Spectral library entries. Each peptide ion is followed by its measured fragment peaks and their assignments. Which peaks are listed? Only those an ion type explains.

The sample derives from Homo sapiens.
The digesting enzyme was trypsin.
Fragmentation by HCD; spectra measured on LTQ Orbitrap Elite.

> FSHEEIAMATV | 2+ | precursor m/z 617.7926
120.080 16 immonium F
145.097 12 int AT-CO
155.082 3 int AT-H2O
173.092 27 int AT
175.090 5 int AM-CO
201.123 26 y2-H2O
203.085 9 int AM
219.134 76 y2
267.107 5 int HE
272.161 23 y3-H2O
354.154 8 b3-H2O
372.167 16 b3
396.149 8 int HEE
403.200 8 y4-H2O
473.211 4 b8^2
483.185 9 int SHEE
491.733 6 y9-H2O^2
501.210 19 b4
509.232 4 int HEEI
602.256 7 a5
612.242 6 b5-H2O
630.251 50 b5
715.337 10 a6
725.321 7 b6-H2O
743.336 40 b6
786.377 10 a7
796.367 8 b7-H2O
814.372 100 b7
917.413 6 a8
927.400 4 b8-H2O
945.412 33 b8
1016.451 16 b9
Probability: 0.99

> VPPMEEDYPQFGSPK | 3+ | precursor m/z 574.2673
120.081 16 immonium F
129.102 7 y1-H2O
130.086 4 y1-NH3
136.076 100 immonium Y
147.113 6 y1
169.134 13 a2
197.130 13 b2
198.124 5 int PQ-CO
201.105 4 int PM-CO
226.119 17 int PQ
229.099 3 int PM
244.166 24 y2
268.145 2 y5^2
326.151 4 int PPM
331.198 5 y3
358.142 4 int PME
370.207 7 y4-H2O
372.190 11 y7-NH3^2
380.703 34 y7^2
388.216 10 y4
455.193 9 int PPME
535.288 35 y5
554.262 5 b5
584.235 8 int PPMEE
645.336 3 y6-H2O
646.316 13 y6-NH3
663.349 17 y6
683.306 4 b6
699.266 43 int PPMEED
742.381 3 y7-H2O
760.397 45 y7
798.332 24 b7
933.403 7 a8
961.397 12 b8
Probability: 0.99

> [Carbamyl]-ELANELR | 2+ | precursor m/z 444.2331
145.060 35 a1
157.133 3 int LA-CO
158.092 4 y1-NH3
173.055 84 b1
175.118 20 y1
185.128 3 int LA
186.087 4 int AN
215.139 12 int EL-CO
225.123 2 int EL-H2O
226.082 1 int NE-H2O
243.133 2 int EL
244.092 5 int NE
258.145 2 a2
268.128 2 b2-H2O
271.176 5 y2-NH3
286.140 17 b2
288.203 24 y2
293.153 1 y5-NH3^2
315.129 5 int ANE
357.175 3 b3
399.233 3 y3-H2O
400.219 2 y3-NH3
417.245 11 y3
428.212 3 int LANE
513.279 2 y4-H2O
514.259 9 y4-NH3
531.288 54 y4
585.299 11 y5-NH3
602.325 100 y5
698.383 4 y6-NH3
715.408 65 y6
Probability: 0.90